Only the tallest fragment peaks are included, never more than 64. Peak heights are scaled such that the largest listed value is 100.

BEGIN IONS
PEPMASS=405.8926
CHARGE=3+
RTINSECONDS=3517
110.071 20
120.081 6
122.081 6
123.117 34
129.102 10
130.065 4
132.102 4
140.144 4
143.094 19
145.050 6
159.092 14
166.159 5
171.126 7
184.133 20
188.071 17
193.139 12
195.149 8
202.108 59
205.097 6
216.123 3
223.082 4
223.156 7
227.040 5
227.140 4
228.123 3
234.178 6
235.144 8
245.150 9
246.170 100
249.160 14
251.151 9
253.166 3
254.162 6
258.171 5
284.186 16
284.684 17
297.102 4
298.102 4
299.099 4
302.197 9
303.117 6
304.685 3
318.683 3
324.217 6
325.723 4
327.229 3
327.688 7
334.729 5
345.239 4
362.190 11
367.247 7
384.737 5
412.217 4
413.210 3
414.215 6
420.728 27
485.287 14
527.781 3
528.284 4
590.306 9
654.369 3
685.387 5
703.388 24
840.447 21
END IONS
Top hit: VYLHLRQTW - high
Mods: none | Monoisotopic mass: 1214.6560 Da | Explained intensity: 21% | Bond coverage: 4 of 8 | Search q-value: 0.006 | From protein: Choline transporter-like protein 2 (SLC44A2, Q8IWA5) | Neutral mass: 1214.656 Da | Order taken from the database: V1-L3, R6-T8
Assigned peaks: 420.728 -> y6²⁺; 703.388 -> y5; 840.447 -> y6; 110.071 -> imm(H); 159.092 -> imm(W); 590.306 -> y4; 235.144 -> a2; 414.215 -> int(YLH); 205.097 -> y1; 412.217 -> y6-NH3²⁺; 304.685 -> b5-H2O²⁺

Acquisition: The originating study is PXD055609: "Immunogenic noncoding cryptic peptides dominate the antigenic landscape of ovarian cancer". The sample was prepared from Homo sapiens. Experimental condition: clinical group: metastatic ovarian cancer; extract: HLA class I immunopeptidome. No digest: the peptides were measured without adding a protease. Spectra from Orbitrap Eclipse, fragmentation method HCD.